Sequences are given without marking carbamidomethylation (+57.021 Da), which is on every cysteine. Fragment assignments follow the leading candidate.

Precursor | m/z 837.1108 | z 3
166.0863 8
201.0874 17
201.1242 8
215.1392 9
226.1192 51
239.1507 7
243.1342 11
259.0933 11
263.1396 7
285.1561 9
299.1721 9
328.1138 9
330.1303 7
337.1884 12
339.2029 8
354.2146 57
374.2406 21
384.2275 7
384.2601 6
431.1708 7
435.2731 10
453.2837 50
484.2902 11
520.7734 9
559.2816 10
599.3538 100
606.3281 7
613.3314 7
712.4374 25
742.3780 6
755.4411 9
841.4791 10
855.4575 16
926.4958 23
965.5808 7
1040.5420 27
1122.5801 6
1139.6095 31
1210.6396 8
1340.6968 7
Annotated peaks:
374.2406 y(3) +KVQ
599.3538 y(5) +PQ
712.4374 y(6) +I
841.4791 y(7) +E
484.2902 b(4)
613.3314 b(5) +E
742.3780 b(6) +E
855.4575 b(7) +L
926.4958 b(8) +A
1040.5420 b(9) +N
520.7734 b(9)^2
1139.6095 b(10) +V
1210.6396 b(11) +A
226.1192 b(2)-17
339.2029 b(3)-17
1122.5801 b(10)-17
201.0874 int. AE
201.1242 int. SI
215.1392 int. EL-28
243.1342 int. EL
259.0933 int. EE
285.1561 int. ANV
299.1721 int. LAN
330.1303 int. AEE
354.2146 int. PQK
453.2837 int. PQKV
Matches:
1) NKIQEELANVAEESIEIPQKVQ (0.99)
Elemental formula: C108H181N29O39 | Monoisotopic mass: 2508.3071 Da | Precursor error: +1.4 ppm | From protein: K Homology domain-containing protein (vgln-1, Q17832) | Taxon: Caenorhabditis elegans | Observed mass: 2508.311 Da | Specificity: one end was not made by the enzyme

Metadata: The origin of the sample is Caenorhabditis elegans. Recorded for this sample: strain: syp-4::ha(ie29); gfp::cosa-1(meIs8); genotype: HA-tagged SYP-4, GFP-tagged COSA-1; material: meiotic nuclei from germline; time: young adult (48 hours after L1); medium: peptone-enriched nematode growth medium with E. coli OP50; treatment: bait: anti-HA antibody (SYP-4::HA); extract: anti-HA immunoprecipitation, in-gel digestion. Digested with chymotrypsin.